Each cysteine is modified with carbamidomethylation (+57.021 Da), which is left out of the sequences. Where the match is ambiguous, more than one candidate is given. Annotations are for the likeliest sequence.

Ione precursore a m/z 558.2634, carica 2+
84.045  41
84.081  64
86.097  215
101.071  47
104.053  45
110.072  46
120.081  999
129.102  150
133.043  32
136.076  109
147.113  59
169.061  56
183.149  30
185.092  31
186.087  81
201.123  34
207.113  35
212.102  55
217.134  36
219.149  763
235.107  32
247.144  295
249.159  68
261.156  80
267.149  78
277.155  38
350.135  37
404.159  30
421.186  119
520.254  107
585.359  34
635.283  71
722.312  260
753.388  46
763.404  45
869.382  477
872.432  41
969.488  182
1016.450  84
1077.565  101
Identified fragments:
y1 +K	147.113
y2 +N	261.156
y3 +C	421.186
y4 +V	520.254
y5 +D	635.283
y6 +S	722.312
y7 +F	869.382
y8 +F	1016.450
b2 +VF	247.144
y1-H2O	129.102
y3-NH3	404.159
a2	219.149
int. FS-CO	207.113
int. FS	235.107
int. FSD	350.135
K-NH3 immonium	84.081
F immonium	120.081
C(cam) immonium	133.043
ID: VFFSDVCNK
Estimated probability: 99%
Runners-up: none close
Chemical formula: C50H74N12O15S | Mass error: +0.5 ppm | Intensity explained: 72% | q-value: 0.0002 | Protein: Peptidase M24 domain-containing protein (NEMVEDRAFT_v1g171629, A7SKM1) | Observed mass: 1114.512 Da

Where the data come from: The sample comes from Nematostella vectensis. The protease used was trypsin. The mass spectrometer used for acquisition was Q Exactive. These are deconvoluted peaks, so an ion of higher charge, the precursor included, can appear at its 1+ m/z.